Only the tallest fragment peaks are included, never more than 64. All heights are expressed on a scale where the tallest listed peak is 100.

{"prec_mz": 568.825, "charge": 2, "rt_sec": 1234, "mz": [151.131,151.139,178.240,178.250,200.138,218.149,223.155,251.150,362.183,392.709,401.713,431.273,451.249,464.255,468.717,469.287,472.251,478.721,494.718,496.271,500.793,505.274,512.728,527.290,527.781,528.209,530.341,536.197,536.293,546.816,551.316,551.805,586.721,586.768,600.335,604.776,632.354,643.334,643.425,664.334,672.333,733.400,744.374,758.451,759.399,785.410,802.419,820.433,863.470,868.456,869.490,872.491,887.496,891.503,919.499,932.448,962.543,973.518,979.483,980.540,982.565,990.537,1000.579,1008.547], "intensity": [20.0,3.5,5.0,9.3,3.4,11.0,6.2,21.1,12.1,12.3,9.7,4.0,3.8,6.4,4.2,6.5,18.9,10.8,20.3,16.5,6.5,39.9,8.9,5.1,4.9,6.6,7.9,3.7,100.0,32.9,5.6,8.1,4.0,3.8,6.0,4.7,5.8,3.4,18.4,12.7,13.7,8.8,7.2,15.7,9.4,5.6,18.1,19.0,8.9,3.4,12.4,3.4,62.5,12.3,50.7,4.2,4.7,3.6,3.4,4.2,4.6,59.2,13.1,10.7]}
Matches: {"RLQAYTSVAK": 0.99}
Matched intensity: 26%
Bonds covered: 7 of 9
Protein match: Nck-associated protein 1-like (NCKAP1L, P55160)
Residues: 491-500
Taxon: Homo sapiens
Order not fixed by the main ion series: L2-A4
Fragment matches: 218.149 (y2) | 980.540 (y9) | 469.287 (b4) | 632.354 (b5) | 733.400 (b6) | 820.433 (b7) | 919.499 (b8) | 990.537 (b9) | 200.138 (y2-H2O) | 802.419 (b7-H2O) | 401.713 (b7-H2O(2+)) | 451.249 (b8-H2O(2+)) | 973.518 (b9-NH3) | 891.503 (a8) | 962.543 (a9)

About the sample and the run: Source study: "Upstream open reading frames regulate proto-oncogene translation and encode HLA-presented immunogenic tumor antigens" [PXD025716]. This sample is of Homo sapiens origin. Sample conditions: material: CD34-enriched hematopoietic progenitor cells from mobilized blood; clinical group: benign (no hematological malignancy); extract: HLA class I peptides (W6/32 immunoaffinity); method: nano-LC-MS/MS, Orbitrap Fusion Lumos, CID, positive. Protease treatment was omitted before the peptides were measured. The data were collected using CID fragmentation.